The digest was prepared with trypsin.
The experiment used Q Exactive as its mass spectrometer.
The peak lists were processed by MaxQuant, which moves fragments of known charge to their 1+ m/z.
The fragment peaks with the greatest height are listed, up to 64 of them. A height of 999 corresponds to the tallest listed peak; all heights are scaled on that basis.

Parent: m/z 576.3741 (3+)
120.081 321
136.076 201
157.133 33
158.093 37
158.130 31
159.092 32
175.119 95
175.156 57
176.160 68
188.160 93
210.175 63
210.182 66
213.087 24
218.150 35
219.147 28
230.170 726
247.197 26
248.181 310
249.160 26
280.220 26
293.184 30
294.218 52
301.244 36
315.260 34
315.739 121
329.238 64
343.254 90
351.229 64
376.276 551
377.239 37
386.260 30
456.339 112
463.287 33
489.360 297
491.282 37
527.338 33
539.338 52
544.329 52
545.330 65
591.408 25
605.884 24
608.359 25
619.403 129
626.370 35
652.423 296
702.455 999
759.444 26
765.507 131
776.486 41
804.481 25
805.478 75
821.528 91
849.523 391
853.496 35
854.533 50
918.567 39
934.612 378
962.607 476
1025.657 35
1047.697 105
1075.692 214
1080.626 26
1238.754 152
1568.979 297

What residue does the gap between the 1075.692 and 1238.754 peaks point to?
The interval measures 163.062 and matches tyrosine (Y), residue mass 163.063.

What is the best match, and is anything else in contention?
[+229.1629]-K[+229.1629]DFLLYLK[+229.1629]
Conf.: firm, 99%

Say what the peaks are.
702.455: b2
230.170: tag ion
376.276: y1
962.607: b4
849.523: b3
934.612: a4
120.081: imm F
489.360: y2
652.423: y3
1075.692: b5
136.076: imm Y
1238.754: b6
765.507: y4
1047.697: a5
821.528: a3
294.218: b1 2+
1025.657: y6